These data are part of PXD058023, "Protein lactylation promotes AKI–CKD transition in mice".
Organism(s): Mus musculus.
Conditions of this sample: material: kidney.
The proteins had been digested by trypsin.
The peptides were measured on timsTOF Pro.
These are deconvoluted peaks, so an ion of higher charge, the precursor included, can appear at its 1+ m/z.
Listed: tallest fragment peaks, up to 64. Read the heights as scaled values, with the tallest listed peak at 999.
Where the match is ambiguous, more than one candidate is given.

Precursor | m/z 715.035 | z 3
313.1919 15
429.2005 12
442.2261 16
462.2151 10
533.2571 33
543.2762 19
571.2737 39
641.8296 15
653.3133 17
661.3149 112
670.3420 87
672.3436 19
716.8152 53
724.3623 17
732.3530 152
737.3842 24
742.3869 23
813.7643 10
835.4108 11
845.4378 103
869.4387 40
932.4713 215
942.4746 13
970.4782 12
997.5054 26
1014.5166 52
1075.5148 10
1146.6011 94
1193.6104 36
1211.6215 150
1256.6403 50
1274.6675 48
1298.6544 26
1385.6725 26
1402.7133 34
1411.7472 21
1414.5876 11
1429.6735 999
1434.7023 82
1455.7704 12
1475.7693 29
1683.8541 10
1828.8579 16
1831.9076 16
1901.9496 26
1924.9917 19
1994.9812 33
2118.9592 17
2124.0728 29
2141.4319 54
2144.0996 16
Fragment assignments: {"y4+": 462.2151, "y5+ +A": 533.2571, "y6+ +Q": 661.3149, "y7+ +A": 732.3530, "y8+ +L": 845.4378, "y9+ +S": 932.4713, "y10+ +K[+86.0368]": 1146.6011, "y11+ +Q": 1274.6675, "y12+ +Q": 1402.7133, "y13++ +A": 737.3842, "y17+": 1901.9496, "b3+ +LQA": 313.1919, "b4+ +E": 442.2261, "b5+ +E": 571.2737, "b6+ +V": 670.3420, "b8+ +AQ": 869.4387, "b9+ +Q": 997.5054, "b10+ +K[+86.0368]": 1211.6215, "b11+ +S": 1298.6544, "b12+ +L": 1411.7472, "y11-H2O+": 1256.6403, "y15-H2O+": 1683.8541, "y17-H2O++": 942.4746, "b6-NH3+": 653.3133, "b10-H2O+": 1193.6104, "a5+": 543.2762, "internal-AEEV": 429.2005}
Candidate peptides:
* LQAEEVAQQK[+86.0368]SLAQADAEK (confidence 0.90)
Modified residues: hydroxyisobutyrylation on K10
Formula: C90H151N25O35
Monoisotopic mass: 2142.0804 Da
Intensity explained: 47%
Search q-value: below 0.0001
Source protein: Plectin (Plec, Q9QXS1)
Location: 1791-1809